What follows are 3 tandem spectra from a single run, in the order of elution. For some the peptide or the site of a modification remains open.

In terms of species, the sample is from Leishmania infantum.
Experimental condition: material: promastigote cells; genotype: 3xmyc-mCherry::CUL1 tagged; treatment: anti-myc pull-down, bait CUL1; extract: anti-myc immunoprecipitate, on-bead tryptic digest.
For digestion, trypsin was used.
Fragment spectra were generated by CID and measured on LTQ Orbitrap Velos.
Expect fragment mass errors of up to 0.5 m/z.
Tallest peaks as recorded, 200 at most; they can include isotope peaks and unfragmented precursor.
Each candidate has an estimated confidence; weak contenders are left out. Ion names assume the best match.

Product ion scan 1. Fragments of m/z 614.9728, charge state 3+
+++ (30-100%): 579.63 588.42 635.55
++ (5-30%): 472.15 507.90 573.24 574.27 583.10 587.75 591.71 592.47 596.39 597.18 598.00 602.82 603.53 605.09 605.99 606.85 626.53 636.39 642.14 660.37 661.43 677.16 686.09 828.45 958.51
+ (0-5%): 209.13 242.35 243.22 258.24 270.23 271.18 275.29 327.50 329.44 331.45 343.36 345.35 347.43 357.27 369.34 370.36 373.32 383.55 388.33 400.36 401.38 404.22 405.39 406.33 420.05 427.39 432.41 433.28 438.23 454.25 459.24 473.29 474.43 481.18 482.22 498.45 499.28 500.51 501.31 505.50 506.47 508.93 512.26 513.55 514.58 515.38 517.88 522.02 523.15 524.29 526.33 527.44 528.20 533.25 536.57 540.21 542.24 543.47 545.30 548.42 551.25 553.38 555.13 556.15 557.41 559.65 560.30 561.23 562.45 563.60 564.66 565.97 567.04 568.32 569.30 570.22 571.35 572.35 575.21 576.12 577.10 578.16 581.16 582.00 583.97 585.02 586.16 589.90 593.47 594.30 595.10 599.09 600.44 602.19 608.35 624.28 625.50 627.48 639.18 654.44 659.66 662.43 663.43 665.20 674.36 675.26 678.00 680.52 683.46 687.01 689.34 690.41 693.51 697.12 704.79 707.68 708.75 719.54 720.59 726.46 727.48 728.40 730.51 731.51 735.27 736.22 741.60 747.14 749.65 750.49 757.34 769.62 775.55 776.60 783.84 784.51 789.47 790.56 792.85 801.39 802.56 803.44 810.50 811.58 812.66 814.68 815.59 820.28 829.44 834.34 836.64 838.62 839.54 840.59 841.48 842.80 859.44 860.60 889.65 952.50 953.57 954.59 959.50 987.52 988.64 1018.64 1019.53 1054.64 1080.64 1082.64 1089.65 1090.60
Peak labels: 270.23 is y(2)-18, 507.90 is y(9)^2, 560.30 is y(5), 573.24 is b(6), 574.27 is b(6)+i, 591.71 is b(12)^2 or y(11)^2, 635.55 is y(12)^2, 660.37 is b(7), 686.09 is y(13)^2, 789.47 is y(7), 790.56 is y(7)+i, 828.45 is b(9), 829.44 is b(9)+i
Hits:
#1 AGEDVTSPAPQQTQSGIR at M+1 (prob. 0.98)
Modifications: none; Monoisotopic mass: 1840.8915 Da; Organism: Leishmania infantum; Precursor neutral mass: 1841.897 Da (M+1 peak); Residues the ladder does not order: A1-V5, P8-A9, P10-Q11, Q12-T13, Q14-R18

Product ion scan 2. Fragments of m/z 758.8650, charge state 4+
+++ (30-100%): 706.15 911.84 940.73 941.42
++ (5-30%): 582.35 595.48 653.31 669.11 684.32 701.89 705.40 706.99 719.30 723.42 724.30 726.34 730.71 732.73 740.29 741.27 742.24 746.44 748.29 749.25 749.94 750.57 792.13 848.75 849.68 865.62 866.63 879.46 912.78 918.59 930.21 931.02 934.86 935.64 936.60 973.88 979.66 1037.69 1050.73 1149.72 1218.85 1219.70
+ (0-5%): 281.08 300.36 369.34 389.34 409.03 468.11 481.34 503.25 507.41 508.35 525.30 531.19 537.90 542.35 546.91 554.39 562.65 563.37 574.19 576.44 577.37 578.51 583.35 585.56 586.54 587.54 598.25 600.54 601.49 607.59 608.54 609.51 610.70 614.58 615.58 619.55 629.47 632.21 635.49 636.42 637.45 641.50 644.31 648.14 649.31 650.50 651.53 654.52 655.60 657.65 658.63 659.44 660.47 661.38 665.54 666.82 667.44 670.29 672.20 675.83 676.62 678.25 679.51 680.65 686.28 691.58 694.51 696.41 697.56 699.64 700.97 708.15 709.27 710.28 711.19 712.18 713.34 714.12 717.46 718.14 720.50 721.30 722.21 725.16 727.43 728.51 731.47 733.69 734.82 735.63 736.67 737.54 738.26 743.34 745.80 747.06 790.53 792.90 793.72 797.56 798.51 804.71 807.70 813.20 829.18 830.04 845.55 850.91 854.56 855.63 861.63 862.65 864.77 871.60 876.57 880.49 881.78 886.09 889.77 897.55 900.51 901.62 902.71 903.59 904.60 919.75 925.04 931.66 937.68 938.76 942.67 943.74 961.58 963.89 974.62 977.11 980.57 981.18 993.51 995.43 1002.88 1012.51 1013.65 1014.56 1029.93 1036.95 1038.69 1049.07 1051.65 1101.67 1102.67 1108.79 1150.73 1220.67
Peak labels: 653.31 is y(10)^2, 792.13 is y(12)^2, 848.75 is y(13)^2, 911.84 is y(22)^3, 930.21 is y(14)^2, 940.73 is y(23)^3, 1218.85 is y(19)^2
Hits:
#1 LVSPAKPHEDVYIYDDEEDRVEQ(+0.98)ER (prob. 0.45)
#2 LVSPAKPHEDVYIYDDEEDRVEQER at M+1 (prob. 0.40)
The 1 Da shift has two readings: isotope or deamidation.
Organism: Leishmania infantum; Precursor neutral mass: 3031.431 Da

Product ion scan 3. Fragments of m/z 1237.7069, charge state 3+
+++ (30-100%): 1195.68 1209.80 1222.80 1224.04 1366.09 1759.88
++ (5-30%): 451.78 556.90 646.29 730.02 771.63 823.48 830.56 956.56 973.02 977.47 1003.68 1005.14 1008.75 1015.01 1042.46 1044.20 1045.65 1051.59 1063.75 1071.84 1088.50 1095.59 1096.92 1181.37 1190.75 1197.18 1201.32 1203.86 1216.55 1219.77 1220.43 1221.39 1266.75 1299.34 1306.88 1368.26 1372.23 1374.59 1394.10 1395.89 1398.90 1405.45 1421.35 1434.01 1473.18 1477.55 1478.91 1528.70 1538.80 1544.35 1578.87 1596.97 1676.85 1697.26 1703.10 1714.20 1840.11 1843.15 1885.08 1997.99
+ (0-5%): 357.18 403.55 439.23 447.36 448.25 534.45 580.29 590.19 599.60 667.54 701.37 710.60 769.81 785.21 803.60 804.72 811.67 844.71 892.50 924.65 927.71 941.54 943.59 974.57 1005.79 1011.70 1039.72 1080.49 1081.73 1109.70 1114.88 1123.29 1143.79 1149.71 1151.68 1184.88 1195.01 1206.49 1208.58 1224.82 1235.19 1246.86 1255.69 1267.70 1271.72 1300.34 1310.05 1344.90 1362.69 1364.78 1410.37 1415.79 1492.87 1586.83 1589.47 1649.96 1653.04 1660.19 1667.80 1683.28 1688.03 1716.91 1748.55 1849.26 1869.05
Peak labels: 439.23 is b(5), 646.29 is b(15)^2, 956.56 is y(9)-18, 973.02 is y(18)^2, 974.57 is y(9), 1045.65 is b(13)-18, 1063.75 is b(13), 1071.84 is y(20)^2, 1081.73 is b(23)^2, 1209.80 is y(22)^2, 1266.75 is y(23)^2, 1667.80 is b(18), 1703.10 is y(16)
Hits:
#1 AAAKPAAPAAVSGDIYNVVLKPGPVYKSVSDTALLKK at M+1 (prob. 0.30)
Precursor neutral mass: 3710.099 Da (M+1 peak)